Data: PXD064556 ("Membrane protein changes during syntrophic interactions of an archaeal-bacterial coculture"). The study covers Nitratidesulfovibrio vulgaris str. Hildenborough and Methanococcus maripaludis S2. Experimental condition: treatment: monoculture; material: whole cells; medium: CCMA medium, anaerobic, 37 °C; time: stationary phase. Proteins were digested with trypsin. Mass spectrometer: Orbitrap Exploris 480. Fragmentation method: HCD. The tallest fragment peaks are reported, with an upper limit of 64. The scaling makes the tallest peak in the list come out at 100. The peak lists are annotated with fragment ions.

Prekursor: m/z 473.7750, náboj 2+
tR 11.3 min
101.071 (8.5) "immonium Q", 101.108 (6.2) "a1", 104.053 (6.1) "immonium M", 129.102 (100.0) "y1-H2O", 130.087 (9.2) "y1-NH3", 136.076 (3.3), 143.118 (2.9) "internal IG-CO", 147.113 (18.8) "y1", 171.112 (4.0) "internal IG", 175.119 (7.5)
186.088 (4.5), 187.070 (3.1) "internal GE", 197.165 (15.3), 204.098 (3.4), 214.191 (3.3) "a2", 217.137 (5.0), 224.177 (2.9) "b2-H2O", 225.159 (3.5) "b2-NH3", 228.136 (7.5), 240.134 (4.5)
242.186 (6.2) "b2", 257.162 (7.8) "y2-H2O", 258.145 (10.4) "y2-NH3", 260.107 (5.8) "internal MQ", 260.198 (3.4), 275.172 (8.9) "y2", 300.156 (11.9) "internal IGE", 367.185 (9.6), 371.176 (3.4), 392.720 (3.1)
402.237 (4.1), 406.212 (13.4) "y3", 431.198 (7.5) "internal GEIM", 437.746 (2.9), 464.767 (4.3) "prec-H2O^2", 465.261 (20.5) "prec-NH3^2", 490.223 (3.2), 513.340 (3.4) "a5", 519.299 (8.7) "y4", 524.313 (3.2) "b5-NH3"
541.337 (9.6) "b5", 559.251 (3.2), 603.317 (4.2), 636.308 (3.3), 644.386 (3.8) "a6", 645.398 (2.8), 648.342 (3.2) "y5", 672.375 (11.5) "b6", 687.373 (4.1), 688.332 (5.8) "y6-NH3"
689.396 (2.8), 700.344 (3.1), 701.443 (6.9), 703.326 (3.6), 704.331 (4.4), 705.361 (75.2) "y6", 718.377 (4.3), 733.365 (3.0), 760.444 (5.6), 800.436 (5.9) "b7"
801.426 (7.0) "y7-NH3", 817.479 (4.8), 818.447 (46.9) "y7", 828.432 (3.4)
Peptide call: KIGEIMQK
ID confidence: 0.99
Also possible: none found
Modified residues: none
Error: +3.9 ppm
Intensity explained: 76%
Cleavages seen: 7 of 7
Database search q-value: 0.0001
Protein: Transcriptional regulator PadR-like family (MMP0168, Q6M0V0)
Measured neutral mass: 945.535 Da
Residues whose order the peaks leave open: none